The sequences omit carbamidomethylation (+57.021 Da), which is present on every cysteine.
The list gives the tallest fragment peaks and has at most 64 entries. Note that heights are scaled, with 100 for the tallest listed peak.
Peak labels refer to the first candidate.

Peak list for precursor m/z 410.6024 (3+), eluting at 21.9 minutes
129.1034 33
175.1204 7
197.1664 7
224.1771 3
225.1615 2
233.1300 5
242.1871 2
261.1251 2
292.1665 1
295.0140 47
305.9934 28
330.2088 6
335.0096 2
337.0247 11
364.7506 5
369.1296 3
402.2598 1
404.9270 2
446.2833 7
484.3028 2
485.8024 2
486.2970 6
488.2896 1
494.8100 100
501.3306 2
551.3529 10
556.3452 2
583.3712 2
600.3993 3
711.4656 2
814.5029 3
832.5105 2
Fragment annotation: y1 (175.12) | b2-H2O (224.18) | b2-NH3 (225.16) | int PY-CO (233.13) | b2 (242.19) | int PY (261.13) | int YK (292.17) | y8+++ (330.21) | y6++ (364.75) | y3 (402.26) | precursor-NH3+++ (404.93) | y7++ (446.28) | y4-NH3 (484.30) | y8-NH3++ (486.30) | int PYKV (488.29) | y8++ (494.81) | y4 (501.33) | y9++ (551.35) | y5-NH3 (583.37) | y5 (600.40) | b6-H2O (711.47)
Match: KIPYKVVARR, probability 99%
Elemental formula: C57H100N18O12
Order not shown by the fragments: A8-R9

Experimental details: In terms of species, the sample is from Homo sapiens. Protease used: trypsin. Precursors were fragmented using HCD.